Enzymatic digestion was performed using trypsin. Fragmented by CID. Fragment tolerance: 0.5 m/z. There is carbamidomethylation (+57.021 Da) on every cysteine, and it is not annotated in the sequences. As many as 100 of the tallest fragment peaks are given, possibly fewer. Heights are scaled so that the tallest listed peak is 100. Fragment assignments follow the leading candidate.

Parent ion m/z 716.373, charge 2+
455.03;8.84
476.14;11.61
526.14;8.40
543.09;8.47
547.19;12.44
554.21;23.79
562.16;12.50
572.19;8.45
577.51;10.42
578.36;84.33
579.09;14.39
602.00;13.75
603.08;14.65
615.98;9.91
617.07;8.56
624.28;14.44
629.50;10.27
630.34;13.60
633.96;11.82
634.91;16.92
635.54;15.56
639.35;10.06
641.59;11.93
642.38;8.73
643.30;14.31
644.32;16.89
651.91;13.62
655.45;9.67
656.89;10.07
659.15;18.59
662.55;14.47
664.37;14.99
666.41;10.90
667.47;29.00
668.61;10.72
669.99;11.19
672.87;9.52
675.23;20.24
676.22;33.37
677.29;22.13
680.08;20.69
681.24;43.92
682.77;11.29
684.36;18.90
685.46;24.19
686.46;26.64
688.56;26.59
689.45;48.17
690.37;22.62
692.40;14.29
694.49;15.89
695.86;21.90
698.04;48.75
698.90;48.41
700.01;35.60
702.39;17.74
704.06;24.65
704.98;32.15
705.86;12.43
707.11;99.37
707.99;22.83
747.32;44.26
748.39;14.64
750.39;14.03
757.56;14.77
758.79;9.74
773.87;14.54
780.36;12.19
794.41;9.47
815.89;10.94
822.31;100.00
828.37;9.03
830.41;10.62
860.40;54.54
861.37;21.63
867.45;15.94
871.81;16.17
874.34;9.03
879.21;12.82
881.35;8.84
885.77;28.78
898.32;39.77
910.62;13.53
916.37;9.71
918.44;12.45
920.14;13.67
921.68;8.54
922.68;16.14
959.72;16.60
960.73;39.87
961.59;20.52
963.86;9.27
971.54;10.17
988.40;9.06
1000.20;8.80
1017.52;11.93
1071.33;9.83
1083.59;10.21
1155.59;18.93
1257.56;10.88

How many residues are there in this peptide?
Its length is 11 residues.

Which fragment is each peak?
y3+: 547.19
y4+: 676.22
y5+: 747.32
y6+: 860.40
y9+: 1155.59
y9++: 578.36
b5+: 572.19
b6+: 685.46
b10+: 1257.56
b5-H2O+: 554.21
b8-H2O+: 867.45
parent-H2O++: 707.11
y5+ isotope: 748.39
y6+ isotope: 861.37

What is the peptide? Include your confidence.
EFPVVLAEWWR
Match confidence: 99%
Other candidates: -